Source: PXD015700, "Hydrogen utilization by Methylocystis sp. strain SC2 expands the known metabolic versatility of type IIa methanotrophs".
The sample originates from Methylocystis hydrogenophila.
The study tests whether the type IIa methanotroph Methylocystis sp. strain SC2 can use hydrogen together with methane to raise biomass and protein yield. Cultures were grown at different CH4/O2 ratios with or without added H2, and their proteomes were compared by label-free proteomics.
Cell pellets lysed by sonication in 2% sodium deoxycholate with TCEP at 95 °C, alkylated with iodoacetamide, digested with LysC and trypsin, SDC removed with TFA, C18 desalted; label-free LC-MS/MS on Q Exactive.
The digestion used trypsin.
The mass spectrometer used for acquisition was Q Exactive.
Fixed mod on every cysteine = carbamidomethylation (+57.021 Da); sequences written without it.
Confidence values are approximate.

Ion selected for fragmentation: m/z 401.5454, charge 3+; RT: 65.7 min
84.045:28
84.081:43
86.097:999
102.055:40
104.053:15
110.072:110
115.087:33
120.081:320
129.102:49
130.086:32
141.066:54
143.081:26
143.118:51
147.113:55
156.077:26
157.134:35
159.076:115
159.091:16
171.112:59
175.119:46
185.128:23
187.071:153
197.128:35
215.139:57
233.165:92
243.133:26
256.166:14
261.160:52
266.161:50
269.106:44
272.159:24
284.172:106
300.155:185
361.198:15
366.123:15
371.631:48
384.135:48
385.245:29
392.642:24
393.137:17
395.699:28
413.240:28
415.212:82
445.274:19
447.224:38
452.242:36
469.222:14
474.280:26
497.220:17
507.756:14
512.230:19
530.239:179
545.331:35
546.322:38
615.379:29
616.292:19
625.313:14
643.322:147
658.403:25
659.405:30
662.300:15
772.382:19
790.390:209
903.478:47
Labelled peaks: 147.113 y1 +K, 284.172 y2 +H, 415.212 y3 +M, 530.239 y4 +D, 643.322 y5 +I, 790.390 y6 +F, 395.699 y6²⁺, 903.478 y7 +I, 452.242 y7²⁺, 171.112 b2 +LG, 300.155 b3 +E, 413.240 b4 +I, 129.102 y1-H2O, 130.086 y1-NH3, 266.161 y2-H2O, 512.230 y4-H2O, 625.313 y5-H2O, 772.382 y6-H2O, 507.756 y8-H2O²⁺, 143.118 a2, 272.159 a3, 385.245 a4, 159.076 int GE-CO, 187.071 int GE, 215.139 int EI-CO, 233.165 int IF-CO, 243.133 int EI, 261.160 int IF, 269.106 int MH, 384.135 int DMH, 447.224 int GEIF, 497.220 int IDMH, 84.045 imm(E-H2O), 84.081 imm(K-NH3), 86.097 imm(L/I), 102.055 imm(E), 104.053 imm(M), 110.072 imm(H), 120.081 imm(F)
Sequence: LGEIFIDMHK
How sure: almost certain, 99%
Other contenders: none close
Precursor error: -1.8 ppm; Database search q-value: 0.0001; Measured neutral mass: 1201.614 Da; Residues whose order the peaks leave open: L1-G2